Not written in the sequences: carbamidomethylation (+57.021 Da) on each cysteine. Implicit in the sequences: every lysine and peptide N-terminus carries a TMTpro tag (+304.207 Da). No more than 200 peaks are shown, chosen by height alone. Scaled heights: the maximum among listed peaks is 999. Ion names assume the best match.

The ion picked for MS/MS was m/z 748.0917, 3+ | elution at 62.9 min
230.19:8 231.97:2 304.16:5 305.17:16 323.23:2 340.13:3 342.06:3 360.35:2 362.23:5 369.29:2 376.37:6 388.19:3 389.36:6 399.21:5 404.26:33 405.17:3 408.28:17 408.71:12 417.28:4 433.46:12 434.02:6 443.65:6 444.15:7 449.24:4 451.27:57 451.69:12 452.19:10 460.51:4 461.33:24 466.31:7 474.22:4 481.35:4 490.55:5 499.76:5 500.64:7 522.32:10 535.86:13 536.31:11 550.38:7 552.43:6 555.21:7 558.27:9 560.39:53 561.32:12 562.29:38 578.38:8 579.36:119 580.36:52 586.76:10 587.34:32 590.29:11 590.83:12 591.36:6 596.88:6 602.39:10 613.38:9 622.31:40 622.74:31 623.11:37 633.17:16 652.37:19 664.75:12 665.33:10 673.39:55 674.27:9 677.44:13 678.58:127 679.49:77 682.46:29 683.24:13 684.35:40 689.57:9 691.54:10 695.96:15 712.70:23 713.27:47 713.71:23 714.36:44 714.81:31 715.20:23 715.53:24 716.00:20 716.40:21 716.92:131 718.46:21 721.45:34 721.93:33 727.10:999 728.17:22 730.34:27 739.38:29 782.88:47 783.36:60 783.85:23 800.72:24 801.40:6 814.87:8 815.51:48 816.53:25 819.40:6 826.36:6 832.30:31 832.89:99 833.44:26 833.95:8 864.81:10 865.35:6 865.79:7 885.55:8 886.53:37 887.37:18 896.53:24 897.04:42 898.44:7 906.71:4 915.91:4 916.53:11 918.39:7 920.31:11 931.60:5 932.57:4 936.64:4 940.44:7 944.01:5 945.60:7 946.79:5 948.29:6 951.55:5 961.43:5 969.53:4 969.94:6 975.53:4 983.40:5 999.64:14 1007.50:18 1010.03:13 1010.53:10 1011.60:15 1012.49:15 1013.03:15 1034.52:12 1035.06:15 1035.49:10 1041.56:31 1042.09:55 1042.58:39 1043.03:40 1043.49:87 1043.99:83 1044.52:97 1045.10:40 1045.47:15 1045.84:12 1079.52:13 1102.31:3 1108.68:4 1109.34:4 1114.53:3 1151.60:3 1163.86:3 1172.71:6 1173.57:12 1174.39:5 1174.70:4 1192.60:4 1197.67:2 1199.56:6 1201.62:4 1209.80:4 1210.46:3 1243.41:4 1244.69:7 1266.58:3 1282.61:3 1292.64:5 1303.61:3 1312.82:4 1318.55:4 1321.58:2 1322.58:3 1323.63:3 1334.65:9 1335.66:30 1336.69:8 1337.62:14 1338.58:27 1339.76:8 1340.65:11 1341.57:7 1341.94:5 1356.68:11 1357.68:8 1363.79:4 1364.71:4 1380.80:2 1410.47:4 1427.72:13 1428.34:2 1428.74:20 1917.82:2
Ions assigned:
451.27: y1 +K
579.36: y2 +Q
678.58: y3 +V
815.51: y4 +H
886.53: y5 +A
1043.49: b6
622.31: b8++ +EA
832.89: b12++
562.29: y2-NH3
716.92: y10-NH3++ or y10-H2O++
580.36: y2 iso1
816.53: y4 iso1
887.37: y5 iso1
Likeliest peptide: M[Oxidation]NLNHLEAIAHVQK, 0.98
PTMs: oxidation on M1
Formula: C86[13C]14H166N24[15N]4O27S
Calculated monoisotopic mass: 2241.2549 Da
Mass error: -0.7 ppm
Intensity explained: 20%
Bond coverage: 7 of 13
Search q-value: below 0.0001
From protein: Triosephosphate isomerase (tpiA, A0A291Q5X7)
Neutral mass: 2241.253 Da
Order taken from the database: M1-L6, E7-A8

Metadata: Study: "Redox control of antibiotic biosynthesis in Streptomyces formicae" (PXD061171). The biological source of the sample is Streptomyces formicae. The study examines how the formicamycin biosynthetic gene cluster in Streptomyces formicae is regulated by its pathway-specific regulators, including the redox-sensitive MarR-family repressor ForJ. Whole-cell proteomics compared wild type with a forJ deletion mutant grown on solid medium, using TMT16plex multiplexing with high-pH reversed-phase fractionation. Sample details: material: whole-cell biomass; medium: SFM agar; time: 5 days growth. Proteins were subjected to digestion with trypsin. Instrument used: Orbitrap Eclipse. Fragmentation used: CID. Fragment masses are of low resolution, good to about 0.5 m/z.